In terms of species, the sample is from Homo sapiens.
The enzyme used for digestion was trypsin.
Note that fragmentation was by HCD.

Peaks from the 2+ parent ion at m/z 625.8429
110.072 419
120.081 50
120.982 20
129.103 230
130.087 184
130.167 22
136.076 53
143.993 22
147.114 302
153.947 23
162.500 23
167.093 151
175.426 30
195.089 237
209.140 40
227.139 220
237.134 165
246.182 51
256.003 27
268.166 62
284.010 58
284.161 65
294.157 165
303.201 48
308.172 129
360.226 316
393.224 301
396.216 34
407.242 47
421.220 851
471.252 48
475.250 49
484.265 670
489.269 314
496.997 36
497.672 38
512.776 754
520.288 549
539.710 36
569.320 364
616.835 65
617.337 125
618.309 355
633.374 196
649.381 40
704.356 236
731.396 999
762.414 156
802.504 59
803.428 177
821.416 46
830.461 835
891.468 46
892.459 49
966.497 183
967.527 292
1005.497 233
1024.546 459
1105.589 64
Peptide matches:
* (ac)-AIGHVIEEGGVK: 0.99
Mass error: +3.7 ppm
Bond coverage: 11 of 11
Species: Homo sapiens
Residues the ladder does not order: none
Fragment annotation:
* 110.072 = immonium H
* 129.103 = y1-H2O
* 130.087 = y1-NH3
* 147.114 = y1
* 167.093 = int(GH-CO)
* 195.089 = int(GH)
* 209.140 = int(HV-CO)
* 227.139 = b2
* 237.134 = int(HV)
* 246.182 = y2
* 284.161 = b3
* 294.157 = int(GHV)
* 303.201 = y3
* 308.172 = int(IGH)
* 360.226 = y4
* 393.224 = a4
* 407.242 = int(IGHV)
* 421.220 = b4
* 471.252 = y5-H2O
* 484.265 = y9 2+
* 489.269 = y5
* 512.776 = y10 2+
* 520.288 = b5
* 569.320 = y11 2+
* 616.835 = p-H2O 2+
* 617.337 = p-NH3 2+
* 618.309 = y6
* 633.374 = b6
* 731.396 = y7
* 762.414 = b7
* 830.461 = y8
* 891.468 = b8
* 967.527 = y9
* 1005.497 = b10
* 1024.546 = y10